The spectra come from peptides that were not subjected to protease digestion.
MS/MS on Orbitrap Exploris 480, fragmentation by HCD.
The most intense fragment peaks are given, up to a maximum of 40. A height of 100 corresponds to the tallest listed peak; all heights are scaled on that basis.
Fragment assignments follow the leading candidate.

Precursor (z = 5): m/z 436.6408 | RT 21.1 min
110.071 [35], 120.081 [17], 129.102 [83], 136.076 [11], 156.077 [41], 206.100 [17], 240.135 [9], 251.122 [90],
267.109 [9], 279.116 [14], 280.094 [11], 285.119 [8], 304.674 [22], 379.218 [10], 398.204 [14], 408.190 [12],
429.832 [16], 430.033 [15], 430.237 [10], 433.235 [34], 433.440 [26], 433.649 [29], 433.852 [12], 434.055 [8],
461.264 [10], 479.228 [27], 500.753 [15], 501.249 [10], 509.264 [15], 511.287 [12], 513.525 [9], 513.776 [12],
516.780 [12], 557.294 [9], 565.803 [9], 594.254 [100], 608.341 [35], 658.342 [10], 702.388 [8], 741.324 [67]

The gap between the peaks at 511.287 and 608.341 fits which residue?
Gap of 97.054 observed, consistent with residue mass 97.053 for proline (P).

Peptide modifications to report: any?
No, there is none to report.

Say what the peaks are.
110.071 (immonium H) | 156.077 (y1) | 267.109 (y2-18) | 285.119 (y2) | 304.674 (y5^2+) | 398.204 (y3) | 433.235 (precursor-17^5+) | 433.440 (precursor-17^5+ isotope) | 461.264 (y8^2+) | 500.753 (b8-17^2+) | 509.264 (b8^2+) | 511.287 (y4) | 516.780 (y9-17^2+) | 557.294 (b9-17^2+) | 565.803 (b9^2+) | 608.341 (y5) | 658.342 (b11^2+)

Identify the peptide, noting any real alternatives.
KIESHRHELQGQKPLLEH, probability 99%